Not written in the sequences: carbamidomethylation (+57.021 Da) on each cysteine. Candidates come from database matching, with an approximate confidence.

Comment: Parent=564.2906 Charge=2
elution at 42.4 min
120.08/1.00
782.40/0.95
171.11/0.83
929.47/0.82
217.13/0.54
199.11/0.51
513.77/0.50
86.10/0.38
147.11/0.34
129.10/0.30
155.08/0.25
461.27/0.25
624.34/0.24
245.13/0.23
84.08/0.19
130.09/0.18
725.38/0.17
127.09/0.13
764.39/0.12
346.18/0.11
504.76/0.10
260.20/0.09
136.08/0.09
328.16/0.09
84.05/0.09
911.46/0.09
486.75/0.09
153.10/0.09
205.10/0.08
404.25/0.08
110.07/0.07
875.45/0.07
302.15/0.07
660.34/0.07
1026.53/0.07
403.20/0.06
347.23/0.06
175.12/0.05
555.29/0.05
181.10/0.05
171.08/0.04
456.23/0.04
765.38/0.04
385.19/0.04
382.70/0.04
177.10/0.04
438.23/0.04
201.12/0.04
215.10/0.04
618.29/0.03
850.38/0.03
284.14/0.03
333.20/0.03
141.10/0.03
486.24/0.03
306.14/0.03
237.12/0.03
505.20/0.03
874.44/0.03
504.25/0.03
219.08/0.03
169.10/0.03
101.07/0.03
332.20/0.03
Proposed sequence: TPFGTYGGSLK 0.99
PTMs: none
Formula: C52H78N12O16
Bond coverage: 10 of 10
Source protein: Beta-ketothiolase (bktB, Q1D003)
Location: 18-28
Organism: Myxococcus xanthus
Peaks accounted for: 147.11 = y1; 260.20 = y2; 347.23 = y3; 404.25 = y4; 461.27 = y5; 624.34 = y6; 725.38 = y7; 782.40 = y8; 929.47 = y9; 1026.53 = y10; 513.77 = y10++; 199.11 = b2; 346.18 = b3; 403.20 = b4; 504.25 = b5; 129.10 = y1-H2O; 130.09 = y1-NH3; 764.39 = y8-H2O; 765.38 = y8-NH3; 382.70 = y8-H2O++; 911.46 = y9-H2O; 456.23 = y9-H2O++; 504.76 = y10-H2O++; 181.10 = b2-H2O; 328.16 = b3-H2O; 385.19 = b4-H2O; 486.24 = b5-H2O; 850.38 = b9-H2O; 171.11 = a2; 555.29 = prec-H2O++; 177.10 = internal FG-CO; 201.12 = internal SL; 205.10 = internal FG; 217.13 = internal PF-CO; 245.13 = internal PF; 302.15 = internal PFG; 306.14 = internal FGT; 84.08 = imm K-NH3; 86.10 = imm L/I; 120.08 = imm F; 136.08 = imm Y

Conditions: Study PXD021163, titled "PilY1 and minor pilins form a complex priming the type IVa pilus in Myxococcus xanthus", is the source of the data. The material is from Myxococcus xanthus DK 1622. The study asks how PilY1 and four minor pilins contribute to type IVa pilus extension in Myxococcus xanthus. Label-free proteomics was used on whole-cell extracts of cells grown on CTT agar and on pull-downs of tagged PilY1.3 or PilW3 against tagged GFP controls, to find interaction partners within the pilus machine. Recorded for this sample: strain: DK1622 derivative. Digestion: trypsin. Acquired on Q Exactive.